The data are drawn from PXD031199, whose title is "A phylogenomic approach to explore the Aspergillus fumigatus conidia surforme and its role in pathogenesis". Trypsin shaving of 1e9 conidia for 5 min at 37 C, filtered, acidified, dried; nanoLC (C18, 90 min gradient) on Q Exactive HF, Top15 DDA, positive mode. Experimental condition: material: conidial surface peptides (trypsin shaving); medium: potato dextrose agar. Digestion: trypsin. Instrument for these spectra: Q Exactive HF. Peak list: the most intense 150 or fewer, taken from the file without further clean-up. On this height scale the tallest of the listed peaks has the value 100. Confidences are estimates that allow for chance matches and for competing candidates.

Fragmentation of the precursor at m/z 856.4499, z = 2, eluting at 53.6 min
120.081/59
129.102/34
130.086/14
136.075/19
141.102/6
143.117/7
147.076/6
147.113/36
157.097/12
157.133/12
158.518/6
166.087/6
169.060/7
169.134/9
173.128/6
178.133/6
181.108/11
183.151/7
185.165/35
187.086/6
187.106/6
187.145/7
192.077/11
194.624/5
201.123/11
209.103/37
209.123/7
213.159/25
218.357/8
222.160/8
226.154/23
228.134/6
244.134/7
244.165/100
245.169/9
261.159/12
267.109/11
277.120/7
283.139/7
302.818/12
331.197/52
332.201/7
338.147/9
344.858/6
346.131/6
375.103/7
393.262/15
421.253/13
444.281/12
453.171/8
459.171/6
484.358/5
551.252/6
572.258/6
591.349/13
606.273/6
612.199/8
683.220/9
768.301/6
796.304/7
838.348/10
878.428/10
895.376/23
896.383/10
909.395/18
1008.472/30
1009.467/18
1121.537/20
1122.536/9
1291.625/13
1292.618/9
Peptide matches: {"IVAHEDDDLLFLSPK": "very high"}
Formula: C78H122N18O25
Calculated mass: 1710.8829 Da
Mass error: +1.4 ppm
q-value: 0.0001
Protein match: N-acetylglucosaminylphosphatidylinositol deacetylase (AFUA_8G00630, Q4WB08)
Cleavage: one end was not made by the enzyme
Fragment ions: 244.165 -> y2; 120.081 -> imm F; 331.197 -> y3; 209.103 -> int. AH; 147.113 -> y1; 185.165 -> a2; 129.102 -> y1-H2O; 213.159 -> b2; 226.154 -> y2-H2O; 895.376 -> b8; 1121.537 -> b10; 393.262 -> a4; 130.086 -> y1-NH3; 421.253 -> b4; 591.349 -> y5; 444.281 -> y4; 261.159 -> int. LF; 181.108 -> int. AH-CO; 267.109 -> int. HE; 201.123 -> int. LS; 896.383 -> b8 isotope; 245.169 -> y2 isotope; 1122.536 -> b10 isotope; 338.147 -> int. AHE; 453.171 -> int. AHED; 332.201 -> y3 isotope; 459.171 -> int. DDDL; 173.128 -> int. LS-CO